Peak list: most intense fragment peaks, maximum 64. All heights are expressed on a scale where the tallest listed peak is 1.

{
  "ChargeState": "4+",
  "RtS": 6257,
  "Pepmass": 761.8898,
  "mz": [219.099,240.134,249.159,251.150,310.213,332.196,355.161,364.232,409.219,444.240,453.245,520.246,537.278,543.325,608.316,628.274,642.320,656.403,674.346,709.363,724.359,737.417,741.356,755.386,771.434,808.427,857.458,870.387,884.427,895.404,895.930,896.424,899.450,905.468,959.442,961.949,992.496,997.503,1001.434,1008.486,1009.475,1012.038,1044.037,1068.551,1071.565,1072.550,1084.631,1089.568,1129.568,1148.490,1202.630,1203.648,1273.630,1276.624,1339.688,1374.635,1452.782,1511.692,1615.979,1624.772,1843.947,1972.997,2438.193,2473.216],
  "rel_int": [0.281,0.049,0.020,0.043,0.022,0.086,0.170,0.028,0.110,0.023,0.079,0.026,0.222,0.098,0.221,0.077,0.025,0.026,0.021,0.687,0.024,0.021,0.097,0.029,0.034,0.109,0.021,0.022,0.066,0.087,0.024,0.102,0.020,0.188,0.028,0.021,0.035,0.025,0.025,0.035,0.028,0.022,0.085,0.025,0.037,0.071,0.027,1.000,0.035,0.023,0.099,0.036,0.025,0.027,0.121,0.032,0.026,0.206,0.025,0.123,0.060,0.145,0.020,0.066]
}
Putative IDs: {"AFLPAADC(cam)LLEMM(ox)ILHLPSPVTAQAYR": "60%", "AFLPAADC(cam)LLEM(ox)MILHLPSPVTAQAYR": "40%"}
The fragments leave the site open.
Protein match: Elongation factor 2 (SMACR_00852, A0A8S9A7J5); Position in protein: 327-353; Precursor neutral mass: 3043.530 Da
Interpreted peaks (first sequence): 1089.568 [y10], 709.363 [y6], 537.278 [y4], 608.316 [y5], 905.468 [y8], 355.161 [int(PAAD)], 1972.997 [y17], 1339.688 [y12], 409.219 [y3], 808.427 [y7], 332.196 [b3], 453.245 [y8 2+], 628.274 [int(PAADC(cam)L)], 1072.550 [b10], 1843.947 [y16], 240.134 [int(PAA)], 251.150 [int(LH)], 1071.565 [y10-H2O], 364.232 [int(ILH)], 1452.782 [y13], 520.246 [y4-NH3], 444.240 [y8-H2O 2+]

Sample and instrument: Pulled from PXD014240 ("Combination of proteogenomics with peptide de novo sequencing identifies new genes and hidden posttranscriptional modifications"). The origin of the sample is Sordaria macrospora. Conditions of this sample: strain: R19027 (wild type); genotype: wild type; genome: PRJNA391581; material: mycelium; time: 7 days; medium: BMM liquid medium; method: trypsin digestion, pH 8. The proteins had been digested by trypsin.